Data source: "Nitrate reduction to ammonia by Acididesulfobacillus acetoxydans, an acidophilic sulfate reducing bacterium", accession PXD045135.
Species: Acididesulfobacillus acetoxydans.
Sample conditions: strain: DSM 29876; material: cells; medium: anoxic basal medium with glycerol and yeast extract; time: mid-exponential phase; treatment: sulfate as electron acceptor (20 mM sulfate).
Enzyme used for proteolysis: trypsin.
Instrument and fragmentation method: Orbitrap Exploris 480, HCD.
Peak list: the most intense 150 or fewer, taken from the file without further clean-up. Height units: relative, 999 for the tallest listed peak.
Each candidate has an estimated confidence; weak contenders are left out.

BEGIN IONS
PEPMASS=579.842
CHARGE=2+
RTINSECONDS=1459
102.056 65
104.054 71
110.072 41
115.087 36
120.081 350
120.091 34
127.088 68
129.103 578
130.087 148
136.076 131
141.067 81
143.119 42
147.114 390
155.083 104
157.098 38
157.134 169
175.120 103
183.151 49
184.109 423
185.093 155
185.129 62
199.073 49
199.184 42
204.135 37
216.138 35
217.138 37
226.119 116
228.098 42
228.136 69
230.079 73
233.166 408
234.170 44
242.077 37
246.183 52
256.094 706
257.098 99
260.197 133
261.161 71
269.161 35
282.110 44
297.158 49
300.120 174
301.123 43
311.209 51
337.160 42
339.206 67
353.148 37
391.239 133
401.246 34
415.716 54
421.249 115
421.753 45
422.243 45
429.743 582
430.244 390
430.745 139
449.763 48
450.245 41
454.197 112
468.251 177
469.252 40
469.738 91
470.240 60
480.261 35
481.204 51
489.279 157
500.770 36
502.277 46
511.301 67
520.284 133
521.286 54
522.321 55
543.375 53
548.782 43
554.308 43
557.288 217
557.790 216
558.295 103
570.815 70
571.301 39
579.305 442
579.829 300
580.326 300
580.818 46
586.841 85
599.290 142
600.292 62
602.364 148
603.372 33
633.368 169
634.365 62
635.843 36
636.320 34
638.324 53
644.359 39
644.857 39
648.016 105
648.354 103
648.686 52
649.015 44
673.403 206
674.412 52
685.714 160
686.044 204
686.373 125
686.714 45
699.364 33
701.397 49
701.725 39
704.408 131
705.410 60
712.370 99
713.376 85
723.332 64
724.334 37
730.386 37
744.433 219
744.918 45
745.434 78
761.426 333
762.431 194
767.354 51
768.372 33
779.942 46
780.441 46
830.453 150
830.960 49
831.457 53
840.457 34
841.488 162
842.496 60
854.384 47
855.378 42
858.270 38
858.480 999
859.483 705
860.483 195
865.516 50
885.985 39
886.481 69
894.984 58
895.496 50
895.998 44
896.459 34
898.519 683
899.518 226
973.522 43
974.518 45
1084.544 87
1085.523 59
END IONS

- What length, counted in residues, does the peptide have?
  11 amino acid residues.

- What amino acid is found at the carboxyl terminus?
  It is arginine (R).

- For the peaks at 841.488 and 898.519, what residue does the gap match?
  A residue mass of 57.021, that of glycine (G), matches the observed gap of 57.031.

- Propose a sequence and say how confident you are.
  FIGPAAISQVR (0.99)

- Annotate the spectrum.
  y1 (175.12), y4 (489.28), y5 (602.36), y6 (673.40), y7 (744.43), y8 (841.49), y8 2+ (421.25), y9 (898.52), y9 2+ (449.76), b2 (261.16), a2 (233.17), internal GPA (226.12), internal GPAA (297.16), internal IGPA (339.21), F immonium (120.08), a2 isotope (234.17), y8 2+ isotope (421.75), y5 isotope (603.37), y6 isotope (674.41), y7 isotope (745.43), y8 isotope (842.50), y9 isotope (899.52)

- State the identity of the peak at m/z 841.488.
  It is y8 at m/z 841.488: the last 8 residues (PAAISQVR), charge 1+.

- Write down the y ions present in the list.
  y1, y4, y5, y6, y7, y8 and y9.